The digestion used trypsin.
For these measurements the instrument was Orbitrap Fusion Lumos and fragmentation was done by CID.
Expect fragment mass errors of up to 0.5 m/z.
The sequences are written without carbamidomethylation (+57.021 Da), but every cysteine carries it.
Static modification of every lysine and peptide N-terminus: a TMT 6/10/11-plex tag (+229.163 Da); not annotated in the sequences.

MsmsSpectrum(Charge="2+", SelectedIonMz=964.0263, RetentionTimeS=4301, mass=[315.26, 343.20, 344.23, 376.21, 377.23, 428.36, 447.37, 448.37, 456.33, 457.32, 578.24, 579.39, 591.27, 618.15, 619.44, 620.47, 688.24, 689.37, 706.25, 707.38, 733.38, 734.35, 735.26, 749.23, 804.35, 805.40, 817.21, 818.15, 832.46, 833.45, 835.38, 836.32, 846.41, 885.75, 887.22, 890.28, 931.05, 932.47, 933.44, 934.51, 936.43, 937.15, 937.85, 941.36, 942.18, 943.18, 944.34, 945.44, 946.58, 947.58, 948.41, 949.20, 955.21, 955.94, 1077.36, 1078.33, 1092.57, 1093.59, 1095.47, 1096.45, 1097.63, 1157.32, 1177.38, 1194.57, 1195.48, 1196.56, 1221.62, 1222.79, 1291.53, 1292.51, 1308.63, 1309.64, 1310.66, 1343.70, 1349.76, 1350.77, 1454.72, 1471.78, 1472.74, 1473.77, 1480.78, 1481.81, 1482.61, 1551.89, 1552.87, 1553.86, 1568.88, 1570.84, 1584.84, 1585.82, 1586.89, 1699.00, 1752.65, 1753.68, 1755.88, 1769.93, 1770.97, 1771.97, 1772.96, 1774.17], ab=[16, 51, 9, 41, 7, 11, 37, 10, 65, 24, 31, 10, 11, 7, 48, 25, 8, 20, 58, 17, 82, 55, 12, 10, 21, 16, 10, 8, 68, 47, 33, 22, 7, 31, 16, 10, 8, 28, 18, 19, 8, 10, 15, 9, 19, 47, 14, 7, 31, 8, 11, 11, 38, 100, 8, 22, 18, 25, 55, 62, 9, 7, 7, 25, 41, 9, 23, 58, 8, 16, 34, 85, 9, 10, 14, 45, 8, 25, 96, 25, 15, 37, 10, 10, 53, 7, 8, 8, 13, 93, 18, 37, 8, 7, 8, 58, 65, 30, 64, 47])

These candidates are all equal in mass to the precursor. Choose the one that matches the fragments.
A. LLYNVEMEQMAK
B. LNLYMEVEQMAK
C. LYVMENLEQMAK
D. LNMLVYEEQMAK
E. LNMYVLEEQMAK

(A)
b and y ions matched: 20 for A, 16 for B, 13 for C, 13 for D and 14 for E.

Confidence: 0.99
Marked peaks: a1+ = 315.26, b1+ = 343.20, y1+ = 376.21, y1+ isotope = 377.23, a2+ = 428.36, y2+ = 447.37, y2+ isotope = 448.37, b2+ = 456.33, b2+ isotope = 457.32, y3+ = 578.24, y3+ isotope = 579.39, a3+ = 591.27, b3+ = 619.44, b3+ isotope = 620.47, y4-H2O+ = 688.24, y4-NH3+ = 689.37, y4+ = 706.25, y4+ isotope = 707.38, b4+ = 733.38, b5+ = 832.46, y5+ = 835.38, y5+ isotope = 836.32, y6-H2O+ = 948.41, precursor-H2O++ = 955.21, precursor-NH3++ = 955.94, y7-H2O+ = 1077.36, b7+ = 1092.57, y7+ = 1095.47, y8+ = 1194.57, b8+ = 1221.62, y9-NH3+ = 1291.53, y9+ = 1308.63, b9+ = 1349.76, y10-NH3+ = 1454.72, y10+ = 1471.78, b10+ = 1480.78, y11+ = 1584.84